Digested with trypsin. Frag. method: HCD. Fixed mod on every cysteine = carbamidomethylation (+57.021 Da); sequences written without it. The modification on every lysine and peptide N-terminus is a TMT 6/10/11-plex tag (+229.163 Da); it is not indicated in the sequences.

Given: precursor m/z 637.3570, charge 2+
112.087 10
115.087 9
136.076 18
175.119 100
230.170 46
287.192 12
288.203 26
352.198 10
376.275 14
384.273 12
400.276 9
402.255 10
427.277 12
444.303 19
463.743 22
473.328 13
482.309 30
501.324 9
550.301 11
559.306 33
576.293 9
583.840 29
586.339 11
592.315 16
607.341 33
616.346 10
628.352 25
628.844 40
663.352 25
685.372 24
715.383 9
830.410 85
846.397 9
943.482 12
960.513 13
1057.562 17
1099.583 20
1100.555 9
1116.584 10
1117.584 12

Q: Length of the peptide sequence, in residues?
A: It contains 9 residues.

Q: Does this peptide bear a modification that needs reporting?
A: No reportable modification.

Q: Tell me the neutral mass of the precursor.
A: Neutral mass: 1272.699 Da; formula: (m/z − 1.00728) × 2.

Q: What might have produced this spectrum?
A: GLGEEDIRR
Conf.: confident, 99%

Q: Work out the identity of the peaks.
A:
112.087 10 imm(R-NH3)
115.087 9 unassigned
136.076 18 unassigned
175.119 100 y1
230.170 46 whole tag
287.192 12 b1
288.203 26 unassigned
352.198 10 unassigned
376.275 14 unassigned
384.273 12 unassigned
400.276 9 b2
402.255 10 unassigned
427.277 12 y3-NH3
444.303 19 y3
463.743 22 unassigned
473.328 13 unassigned
482.309 30 unassigned
501.324 9 unassigned
550.301 11 b8++
559.306 33 unassigned
576.293 9 unassigned
583.840 29 unassigned
586.339 11 b4
592.315 16 unassigned
607.341 33 unassigned
616.346 10 unassigned
628.352 25 precursor-H2O++
628.844 40 precursor-NH3++
663.352 25 unassigned
685.372 24 unassigned
715.383 9 b5
830.410 85 b6
846.397 9 unassigned
943.482 12 unassigned
960.513 13 unassigned
1057.562 17 unassigned
1099.583 20 unassigned
1100.555 9 unassigned
1116.584 10 unassigned
1117.584 12 unassigned